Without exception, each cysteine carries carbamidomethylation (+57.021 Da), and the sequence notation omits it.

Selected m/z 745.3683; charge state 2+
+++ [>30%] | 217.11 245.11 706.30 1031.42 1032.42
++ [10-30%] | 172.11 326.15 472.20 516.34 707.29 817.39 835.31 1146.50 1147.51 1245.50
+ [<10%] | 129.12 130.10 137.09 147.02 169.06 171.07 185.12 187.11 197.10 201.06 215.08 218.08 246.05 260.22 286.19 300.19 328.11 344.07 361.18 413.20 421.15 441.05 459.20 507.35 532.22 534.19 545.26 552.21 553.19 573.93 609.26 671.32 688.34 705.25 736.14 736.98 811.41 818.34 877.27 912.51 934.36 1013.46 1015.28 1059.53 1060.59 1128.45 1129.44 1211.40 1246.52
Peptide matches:
1) MIVDPVEPHGEMK[+8.0142]	very high
Chemical formula: C58[13C]6H104N14[15N]2O20S2; Calculated monoisotopic mass: 1488.7196 Da; Precursor error: +1.6 ppm; Intensity explained: 70%; Bonds covered: 9 of 12; Protein match: Transcription intermediary factor 1-beta (TRIM28, Q13263); Stretches of unproven order: M1-I2, G10-E11, M12-K13
Fragment assignments:
- 137.09: y1-H2O
- 217.11: a2
- 245.11: b2
- 286.19: y2
- 326.15: b3-H2O
- 344.07: b3
- 459.20: b4
- 472.20: y4
- 516.34: y9++
- 573.93: y10++
- 609.26: y5
- 688.34: y6-H2O
- 706.30: y6
- 707.29: y6 isotope
- 817.39: y7-H2O
- 835.31: y7
- 934.36: y8
- 1013.46: y9-H2O
- 1031.42: y9
- 1032.42: y9 isotope
- 1128.45: y10-H2O
- 1146.50: y10
- 1147.51: y10 isotope
- 1245.50: y11
- 1246.52: y11 isotope

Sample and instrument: The specimen is from Homo sapiens. MS/MS acquired on Orbitrap Fusion. Fragment masses are of low resolution, good to about 0.5 m/z.